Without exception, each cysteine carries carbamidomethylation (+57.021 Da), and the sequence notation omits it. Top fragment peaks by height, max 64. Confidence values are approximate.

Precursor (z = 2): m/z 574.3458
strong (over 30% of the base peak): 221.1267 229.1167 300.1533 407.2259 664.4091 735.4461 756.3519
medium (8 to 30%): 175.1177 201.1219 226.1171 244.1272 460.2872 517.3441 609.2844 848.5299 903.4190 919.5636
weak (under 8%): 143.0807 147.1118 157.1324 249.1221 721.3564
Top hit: LDAIAFTIKR
Reliability: confident, 99%
Other possibilities: n/a
Modified residues: none | Elemental formula: C53H90N14O14 | Theoretical neutral mass: 1146.6761 Da | Precursor mass error: +0.8 ppm | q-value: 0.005 | Neutral mass: 1146.677 Da
Peak assignments:
m/z 735.4461: y6
m/z 300.1533: b3
m/z 664.4091: y5
m/z 229.1167: b2
m/z 221.1267: internal-FT-28
m/z 175.1177: y1
m/z 460.2872: y8(2+)
m/z 201.1219: a2
m/z 848.5299: y7
m/z 919.5636: y8
m/z 517.3441: y4
m/z 249.1221: internal-FT

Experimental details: The protease here was trypsin. For these measurements the instrument was Q Exactive.